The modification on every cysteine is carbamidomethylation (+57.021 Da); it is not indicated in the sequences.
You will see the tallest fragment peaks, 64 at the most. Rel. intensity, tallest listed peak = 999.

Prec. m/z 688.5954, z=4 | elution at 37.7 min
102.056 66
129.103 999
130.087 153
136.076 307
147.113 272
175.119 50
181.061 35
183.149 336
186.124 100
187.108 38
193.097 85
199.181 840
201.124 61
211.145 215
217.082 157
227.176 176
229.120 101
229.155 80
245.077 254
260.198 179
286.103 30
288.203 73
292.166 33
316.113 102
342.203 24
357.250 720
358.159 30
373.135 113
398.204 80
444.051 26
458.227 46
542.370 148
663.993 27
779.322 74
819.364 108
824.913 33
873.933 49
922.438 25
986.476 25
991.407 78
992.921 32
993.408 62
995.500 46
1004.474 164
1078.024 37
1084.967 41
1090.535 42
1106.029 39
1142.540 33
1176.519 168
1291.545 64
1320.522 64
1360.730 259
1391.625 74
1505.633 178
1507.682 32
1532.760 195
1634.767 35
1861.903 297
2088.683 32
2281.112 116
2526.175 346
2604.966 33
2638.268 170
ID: LLDEAGYKDVDGDGYRETPDGKPLK
Confidence in the match: 99%
Also possible: none close
Mods: none; Formula: C120H187N31O43; Matched intensity: 76%; Backbone bonds with an ion: 13 of 24; Precursor neutral mass: 2750.352 Da; Residues the ladder does not order: A5-Y7, V10-D11, G12-D13, G14-D20, G21-K22
Interpreted peaks: {"102.056": "imm(E)", "129.103": "y(1)-H2O", "130.087": "y(1)-NH3", "136.076": "imm(Y)", "147.113": "y(1)", "183.149": "internal PL-CO", "186.124": "internal GK", "199.181": "a(2)", "201.124": "internal LD-CO", "211.145": "internal PL", "217.082": "internal DE-CO", "227.176": "b(2)", "229.120": "internal LD", "245.077": "internal DE", "260.198": "y(2)", "292.166": "internal YK", "316.113": "internal DEA", "342.203": "b(3)", "357.250": "y(3)", "358.159": "internal LDE", "373.135": "internal DEAG", "398.204": "internal PDGK", "458.227": "internal KDVD", "542.370": "y(5)", "663.993": "y(18) 3+", "873.933": "y(16) 2+", "922.438": "y(17)-H2O 2+", "995.500": "y(18) 2+", "1360.730": "y(12)", "1391.625": "b(13)", "1532.760": "y(14)", "1861.903": "y(17)", "2281.112": "y(21)", "2638.268": "y(24)"}

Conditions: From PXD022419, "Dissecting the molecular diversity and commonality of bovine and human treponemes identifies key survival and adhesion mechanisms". Recorded for this sample: material: cell pellet. Digest: trypsin. What were the spectra measured on? Q Exactive.